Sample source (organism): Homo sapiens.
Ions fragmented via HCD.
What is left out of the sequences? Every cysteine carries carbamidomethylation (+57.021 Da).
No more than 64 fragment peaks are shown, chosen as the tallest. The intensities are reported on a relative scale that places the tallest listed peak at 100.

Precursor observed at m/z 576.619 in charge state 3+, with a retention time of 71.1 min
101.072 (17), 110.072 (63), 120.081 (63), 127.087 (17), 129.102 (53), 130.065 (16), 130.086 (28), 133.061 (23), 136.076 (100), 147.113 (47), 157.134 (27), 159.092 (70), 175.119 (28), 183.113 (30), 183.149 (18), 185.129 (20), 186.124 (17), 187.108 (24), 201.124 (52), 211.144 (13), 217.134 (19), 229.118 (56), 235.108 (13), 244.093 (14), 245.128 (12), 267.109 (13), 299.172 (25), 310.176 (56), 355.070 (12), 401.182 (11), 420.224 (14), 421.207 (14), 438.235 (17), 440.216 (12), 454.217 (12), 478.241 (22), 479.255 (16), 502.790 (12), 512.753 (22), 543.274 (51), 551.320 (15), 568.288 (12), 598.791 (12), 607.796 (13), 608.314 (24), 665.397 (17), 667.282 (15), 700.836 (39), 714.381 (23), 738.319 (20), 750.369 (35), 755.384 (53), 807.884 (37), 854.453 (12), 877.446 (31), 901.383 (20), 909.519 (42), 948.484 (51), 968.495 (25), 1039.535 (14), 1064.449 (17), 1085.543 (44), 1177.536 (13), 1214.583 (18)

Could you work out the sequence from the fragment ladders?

For precursor m/z 576.619 and charge 3+: neutral mass 1726.835 Da.

y series (read from the C-terminus; start 19.018, water plus a proton):
y1 147.113: +128.095 = K
y2 310.176: +163.063 = Y
y3 438.235: +128.059 = Q
y4 551.320: +113.085 = L/I
y5 714.381: +163.061 = Y
y6 877.446: +163.065 = Y
y7 948.484: +71.038 = A
y8 1085.543: +137.059 = H
y9 1214.583: +129.040 = E
Going from the last y ion to the whole peptide (MH+): 513.26 = unidentified residues

b series, N-terminal residue first, counted from a proton (1.007):
b2 229.118: +228.111 = a mass that would fit D + L/I, or E + V, or M + P
b 1177.536: +948.418 = unidentified residues

b 229.118 plus y 1214.583 differs from the neutral mass plus two protons by 285.15 = a mass that would fit E + R, or V + W

Sequence with mass gaps: (228.111 Da)(285.15 Da)EHAYYLQYK. Leu and Ile weigh the same, so both are written L.

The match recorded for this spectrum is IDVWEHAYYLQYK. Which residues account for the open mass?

ID accounts for the 228.111 gap (calc. 228.111).
VW accounts for the 285.15 gap (calc. 285.148).
The peptide's calculated mass is 1726.836 Da.

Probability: 0.99
Fragment assignments: y1 147.113, y2 310.176, y3 438.235, y4 551.320, y5 714.381, y6 877.446, y7 948.484, y8 1085.543, y8^2 543.274, y9 1214.583, y9^2 607.796, y10^2 700.836, y11^2 750.369, y12^2 807.884, b2 229.118, b9 1177.536, y1-H2O 129.102, y1-NH3 130.086, y3-H2O 420.224, y3-NH3 421.207, y9-H2O^2 598.791, a2 201.124, internal AY 235.108, internal EH 267.109, internal DVW 401.182, internal YYL 440.216, immonium Q 101.072, immonium H 110.072, immonium Y 136.076, immonium W 159.092